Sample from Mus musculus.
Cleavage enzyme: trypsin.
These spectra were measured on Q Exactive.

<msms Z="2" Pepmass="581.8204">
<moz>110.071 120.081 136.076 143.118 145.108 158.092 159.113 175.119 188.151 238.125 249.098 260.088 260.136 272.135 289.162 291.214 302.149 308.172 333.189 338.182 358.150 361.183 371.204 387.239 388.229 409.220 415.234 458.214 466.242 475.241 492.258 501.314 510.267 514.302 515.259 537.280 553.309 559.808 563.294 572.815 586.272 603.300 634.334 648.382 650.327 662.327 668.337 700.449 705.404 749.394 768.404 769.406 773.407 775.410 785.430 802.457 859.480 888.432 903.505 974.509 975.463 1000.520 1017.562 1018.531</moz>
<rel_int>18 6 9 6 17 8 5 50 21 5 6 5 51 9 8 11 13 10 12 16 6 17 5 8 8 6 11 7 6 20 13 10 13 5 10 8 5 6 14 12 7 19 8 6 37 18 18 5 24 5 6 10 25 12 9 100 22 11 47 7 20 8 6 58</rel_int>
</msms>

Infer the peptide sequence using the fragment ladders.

With a charge of 2+, the precursor at m/z 581.8204 amounts to 1161.626 Da as a neutral molecule.

In the y series, reading runs from the C-terminus and begins at water plus a proton (19.018):
y1 175.119: +156.101 = R
y2 289.162: +114.043 = N
y3 388.229: +99.067 = V
y4 501.314: +113.085 = L/I
y5 648.382: +147.068 = F
y6 705.404: +57.022 = G
y7 802.457: +97.053 = P
y8 903.505: +101.048 = T
What remains between the final y ion and the whole peptide (MH+)? 259.13 = D with the terminal +144.10

Series: b; read from: N-terminus; start: a proton (1.007):
b1 260.136: +259.129 = D with the terminal +144.10
b2 361.183: +101.047 = T
b4 515.259: +154.076 = perhaps G + P (order unknown)
b5 662.327: +147.068 = F
b6 775.410: +113.083 = L/I
Interval from the last b ion to the full peptide (MH+ less H2O): 369.21 = unidentified residues

The matching peptide is (itraq4)-DTPGFIVNR; 1161.626 Da is its calculated mass. Telling L from I takes more than these masses.

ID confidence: 0.99
Peaks accounted for: 120.08 -> imm. F; 145.11 -> tag ion; 158.09 -> y1-NH3; 175.12 -> y1; 260.14 -> b1; 272.14 -> y2-NH3; 289.16 -> y2; 302.15 -> internal PGF; 333.19 -> a2; 361.18 -> b2; 371.20 -> y3-NH3; 388.23 -> y3; 415.23 -> internal PGFI; 501.31 -> y4; 514.30 -> internal PGFIV; 515.26 -> b4; 572.82 -> p-H2O 2+; 634.33 -> a5; 648.38 -> y5; 662.33 -> b5; 705.40 -> y6; 775.41 -> b6; 785.43 -> y7-NH3; 802.46 -> y7; 903.51 -> y8